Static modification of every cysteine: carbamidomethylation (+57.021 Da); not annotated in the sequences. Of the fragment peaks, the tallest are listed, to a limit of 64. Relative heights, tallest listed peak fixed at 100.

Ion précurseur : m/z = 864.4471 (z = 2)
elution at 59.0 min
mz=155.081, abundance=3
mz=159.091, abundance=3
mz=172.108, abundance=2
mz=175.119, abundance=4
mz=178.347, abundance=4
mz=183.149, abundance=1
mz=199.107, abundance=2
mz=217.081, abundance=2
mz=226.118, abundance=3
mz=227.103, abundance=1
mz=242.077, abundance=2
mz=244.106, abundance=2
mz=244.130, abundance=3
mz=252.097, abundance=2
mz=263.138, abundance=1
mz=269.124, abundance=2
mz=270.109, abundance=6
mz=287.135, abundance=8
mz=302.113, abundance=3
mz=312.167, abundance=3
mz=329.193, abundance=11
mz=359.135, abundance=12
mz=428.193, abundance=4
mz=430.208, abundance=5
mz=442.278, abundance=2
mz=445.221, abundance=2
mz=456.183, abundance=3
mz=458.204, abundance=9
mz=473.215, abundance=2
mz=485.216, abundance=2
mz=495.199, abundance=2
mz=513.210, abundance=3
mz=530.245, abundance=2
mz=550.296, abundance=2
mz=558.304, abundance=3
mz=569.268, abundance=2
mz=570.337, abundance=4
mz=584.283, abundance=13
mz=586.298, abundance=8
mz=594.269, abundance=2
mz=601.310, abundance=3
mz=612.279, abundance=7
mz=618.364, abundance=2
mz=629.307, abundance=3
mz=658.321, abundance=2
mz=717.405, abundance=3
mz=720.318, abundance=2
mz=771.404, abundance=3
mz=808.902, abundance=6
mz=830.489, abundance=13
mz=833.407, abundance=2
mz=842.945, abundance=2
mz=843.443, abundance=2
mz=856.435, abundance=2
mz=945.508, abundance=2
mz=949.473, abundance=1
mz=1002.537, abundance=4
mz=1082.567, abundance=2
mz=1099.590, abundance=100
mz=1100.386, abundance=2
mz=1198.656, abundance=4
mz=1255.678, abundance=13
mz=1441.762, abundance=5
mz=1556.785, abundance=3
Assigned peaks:
155.081 → PG internal
159.091 → immonium W
172.108 → b1
175.119 → y1
244.106 → WG internal
269.124 → b2-H2O
270.109 → b2-NH3
287.135 → b2
302.113 → DW internal
312.167 → y3-NH3
329.193 → y3
359.135 → DWG internal
442.278 → y4
445.221 → a3
456.183 → b3-NH3
458.204 → DWGV internal
473.215 → b3
513.210 → b4-NH3
550.296 → y11^2+
570.337 → y6
601.310 → a5
612.279 → b5-NH3
629.307 → b5
717.405 → y7
830.489 → y8
945.508 → y9
1002.537 → y10
1082.567 → y11-NH3
1099.590 → y11
1198.656 → y12
1255.678 → y13
1441.762 → y14
1556.785 → y15
Candidate: (+43.01)-KDWGVPGDLFGALPGR 0.85
Modifications: carbamylation on the N-terminus; Backbone bonds with an ion: 13 of 15; Measured neutral mass: 1726.880 Da

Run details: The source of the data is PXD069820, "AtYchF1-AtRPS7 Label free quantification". The sample was sourced from Arabidopsis thaliana. Label-free proteomics of Arabidopsis seedlings overexpressing AtYchF1 or AtRPS7 in their respective knockdown mutant backgrounds. Lines expressing interaction-deficient mutant forms are included to assess the functional significance of the YchF1–RPS7 interaction, with Columbia wild type as a control. Recorded for this sample: material: whole seedlings; time: 11 days old. The proteins had been digested by trypsin. Mass spectrometer: Orbitrap Fusion Lumos. Fragmentation method: HCD.